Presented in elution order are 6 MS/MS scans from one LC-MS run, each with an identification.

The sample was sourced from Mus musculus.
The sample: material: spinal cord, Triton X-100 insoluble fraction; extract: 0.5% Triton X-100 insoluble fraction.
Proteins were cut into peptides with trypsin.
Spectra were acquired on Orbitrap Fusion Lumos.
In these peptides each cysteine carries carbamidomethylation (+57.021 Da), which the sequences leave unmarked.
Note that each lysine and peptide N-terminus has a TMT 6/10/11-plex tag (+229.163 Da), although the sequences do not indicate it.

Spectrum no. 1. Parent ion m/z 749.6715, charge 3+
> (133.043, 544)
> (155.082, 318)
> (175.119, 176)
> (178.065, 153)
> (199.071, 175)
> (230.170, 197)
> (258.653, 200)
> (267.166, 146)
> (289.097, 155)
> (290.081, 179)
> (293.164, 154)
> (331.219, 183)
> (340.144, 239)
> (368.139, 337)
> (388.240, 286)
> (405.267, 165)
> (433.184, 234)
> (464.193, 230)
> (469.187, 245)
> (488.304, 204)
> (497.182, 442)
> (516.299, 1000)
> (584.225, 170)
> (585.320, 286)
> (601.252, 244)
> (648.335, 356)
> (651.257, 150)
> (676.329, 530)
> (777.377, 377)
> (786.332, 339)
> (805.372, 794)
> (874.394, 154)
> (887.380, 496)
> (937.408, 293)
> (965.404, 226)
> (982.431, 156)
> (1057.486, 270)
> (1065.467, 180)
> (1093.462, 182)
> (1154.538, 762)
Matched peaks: {"133.04": "imm(C(cam))", "155.08": "PG internal", "175.12": "y1+", "230.17": "cleaved tag", "289.10": "QC internal", "290.08": "CE internal", "331.22": "b1+", "388.24": "b2+", "464.19": "y3+", "488.30": "a3+", "516.30": "b3+", "584.23": "y4-NH3+", "601.25": "y4+", "648.34": "a4+", "676.33": "b4+", "777.38": "a5+", "786.33": "y6+", "805.37": "b5+", "887.38": "y7+", "937.41": "a6+", "965.40": "b6+", "1057.49": "y9+", "1065.47": "a7+", "1093.46": "b7+", "1154.54": "y10+"}
Rank 1: TGQCECQPGITGQHCER
Confidence: 0.99

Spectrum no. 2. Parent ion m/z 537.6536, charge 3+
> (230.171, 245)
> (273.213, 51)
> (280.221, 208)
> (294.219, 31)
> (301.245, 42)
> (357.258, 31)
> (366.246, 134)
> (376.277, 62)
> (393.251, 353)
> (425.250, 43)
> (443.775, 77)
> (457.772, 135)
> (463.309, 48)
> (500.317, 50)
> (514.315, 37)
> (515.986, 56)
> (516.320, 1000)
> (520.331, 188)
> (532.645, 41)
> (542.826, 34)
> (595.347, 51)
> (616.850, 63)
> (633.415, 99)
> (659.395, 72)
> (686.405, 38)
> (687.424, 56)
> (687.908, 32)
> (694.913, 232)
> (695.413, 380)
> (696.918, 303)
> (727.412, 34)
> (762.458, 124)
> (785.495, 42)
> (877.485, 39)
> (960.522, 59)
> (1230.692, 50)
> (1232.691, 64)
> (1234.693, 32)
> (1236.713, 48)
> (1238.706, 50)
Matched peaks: {"230.17": "cleaved tag", "294.22": "b1++", "376.28": "y1+", "425.25": "b3++", "463.31": "y2+", "516.32": "parent-CH4SO+++", "520.33": "y3+", "633.42": "y4+", "762.46": "y5+", "785.50": "b3-CH4SO+", "877.49": "y6+", "960.52": "b4-H2O+"}
Rank 1: KM(ox)DELGSK
Confidence: 0.90

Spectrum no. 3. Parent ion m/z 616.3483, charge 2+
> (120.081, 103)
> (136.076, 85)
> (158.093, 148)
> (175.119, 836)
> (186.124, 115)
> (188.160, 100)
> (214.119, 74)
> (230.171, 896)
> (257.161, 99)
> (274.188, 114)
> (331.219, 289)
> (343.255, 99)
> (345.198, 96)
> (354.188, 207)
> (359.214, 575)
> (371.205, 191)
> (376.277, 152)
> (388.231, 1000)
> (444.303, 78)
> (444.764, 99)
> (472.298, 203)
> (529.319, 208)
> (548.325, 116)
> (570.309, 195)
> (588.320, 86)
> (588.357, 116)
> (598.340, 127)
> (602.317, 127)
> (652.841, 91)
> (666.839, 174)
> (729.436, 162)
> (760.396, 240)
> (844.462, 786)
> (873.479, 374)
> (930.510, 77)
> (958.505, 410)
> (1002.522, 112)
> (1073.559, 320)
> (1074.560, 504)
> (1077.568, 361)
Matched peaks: {"158.09": "y1-NH3+", "175.12": "y1+", "186.12": "NV-CO internal", "214.12": "NV internal", "230.17": "cleaved tag", "257.16": "y2-NH3+", "274.19": "y2+", "331.22": "a1+", "359.21": "b1+", "371.21": "y3-NH3+", "388.23": "y3+", "444.30": "a2+", "472.30": "b2+", "529.32": "b3+", "598.34": "b4-H2O+", "729.44": "b5+", "760.40": "y7+", "844.46": "b6+", "873.48": "y8+", "930.51": "a7+", "958.51": "b7+"}
Rank 1: ELGSLDNVR
Confidence: 0.99

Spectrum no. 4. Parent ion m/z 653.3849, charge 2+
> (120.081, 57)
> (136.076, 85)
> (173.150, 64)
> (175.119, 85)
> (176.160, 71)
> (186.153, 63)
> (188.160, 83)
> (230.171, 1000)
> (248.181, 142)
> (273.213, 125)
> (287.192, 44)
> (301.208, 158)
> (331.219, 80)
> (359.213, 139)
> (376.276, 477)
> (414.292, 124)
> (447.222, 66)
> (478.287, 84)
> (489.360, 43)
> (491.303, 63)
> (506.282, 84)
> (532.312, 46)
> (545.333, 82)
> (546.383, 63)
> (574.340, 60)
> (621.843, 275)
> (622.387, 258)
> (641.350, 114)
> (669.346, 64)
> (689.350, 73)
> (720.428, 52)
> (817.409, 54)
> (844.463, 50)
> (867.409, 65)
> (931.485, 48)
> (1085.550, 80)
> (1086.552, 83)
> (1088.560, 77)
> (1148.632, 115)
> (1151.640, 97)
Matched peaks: {"230.17": "cleaved tag", "287.19": "b1+", "376.28": "y1+", "447.22": "b2+", "489.36": "y2+", "532.31": "a3+", "546.38": "y3+", "689.35": "b4+", "817.41": "b6+"}
Rank 1: GCLEAGIK
Confidence: 0.99

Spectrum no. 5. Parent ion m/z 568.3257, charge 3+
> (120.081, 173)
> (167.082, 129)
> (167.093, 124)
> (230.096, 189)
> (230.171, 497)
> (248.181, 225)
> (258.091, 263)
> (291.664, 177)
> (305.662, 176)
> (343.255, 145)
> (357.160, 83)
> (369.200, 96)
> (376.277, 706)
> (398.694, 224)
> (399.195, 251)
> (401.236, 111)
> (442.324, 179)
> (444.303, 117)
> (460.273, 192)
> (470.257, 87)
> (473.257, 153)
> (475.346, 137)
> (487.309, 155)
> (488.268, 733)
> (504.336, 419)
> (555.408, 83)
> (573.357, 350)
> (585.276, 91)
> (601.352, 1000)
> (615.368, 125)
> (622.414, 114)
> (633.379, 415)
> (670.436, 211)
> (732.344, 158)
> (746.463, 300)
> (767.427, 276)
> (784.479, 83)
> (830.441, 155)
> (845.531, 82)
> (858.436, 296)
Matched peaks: {"230.10": "PC-CO internal", "230.17": "cleaved tag", "258.09": "PC internal", "357.16": "PCV internal", "376.28": "y1+", "401.24": "b2+", "460.27": "a3+", "470.26": "b3-H2O+", "487.31": "y2-NH3+", "488.27": "b3+", "504.34": "y2+", "573.36": "a4+", "601.35": "b4+", "615.37": "y3-H2O+", "633.38": "y3+", "746.46": "y4+", "830.44": "a6+", "845.53": "y5+", "858.44": "b6+"}
Rank 1: GNSLPCVLEQK
Confidence: 0.99

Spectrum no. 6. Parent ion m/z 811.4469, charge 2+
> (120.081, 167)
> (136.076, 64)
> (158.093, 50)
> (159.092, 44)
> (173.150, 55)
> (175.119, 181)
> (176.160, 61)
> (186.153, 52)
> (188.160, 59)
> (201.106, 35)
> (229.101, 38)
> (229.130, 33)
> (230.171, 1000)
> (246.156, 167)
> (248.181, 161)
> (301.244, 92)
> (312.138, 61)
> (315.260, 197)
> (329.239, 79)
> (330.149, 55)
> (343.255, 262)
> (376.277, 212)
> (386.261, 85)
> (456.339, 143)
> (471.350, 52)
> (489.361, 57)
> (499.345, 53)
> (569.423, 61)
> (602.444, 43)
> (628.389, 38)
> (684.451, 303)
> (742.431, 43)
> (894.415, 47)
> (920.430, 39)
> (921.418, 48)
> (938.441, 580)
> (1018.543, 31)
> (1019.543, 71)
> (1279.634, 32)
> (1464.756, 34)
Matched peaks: {"120.08": "imm(F)", "158.09": "y1-NH3+", "175.12": "y1+", "201.11": "PM-CO internal", "229.10": "PM internal", "229.13": "y2-NH3+", "230.17": "cleaved tag", "246.16": "y2+", "312.14": "PMT-H2O internal", "315.26": "a1+", "330.15": "PMT internal", "343.26": "b1+", "456.34": "b2+", "569.42": "b3+", "684.45": "b4+", "920.43": "y8-H2O+", "921.42": "y8-NH3+", "938.44": "y8+", "1279.63": "y11+"}
Rank 1: IILDPMTFSEAR
Confidence: 0.99
Probable second peptide in the scan: VGIENFELLK, charge 2, m/z 810.49; its peaks: y1+ 376.28, b2+ 386.26, y2+ 489.36, b3+ 499.35, y3+ 602.44, b4+ 628.39, b5+ 742.43, b7+ 1018.54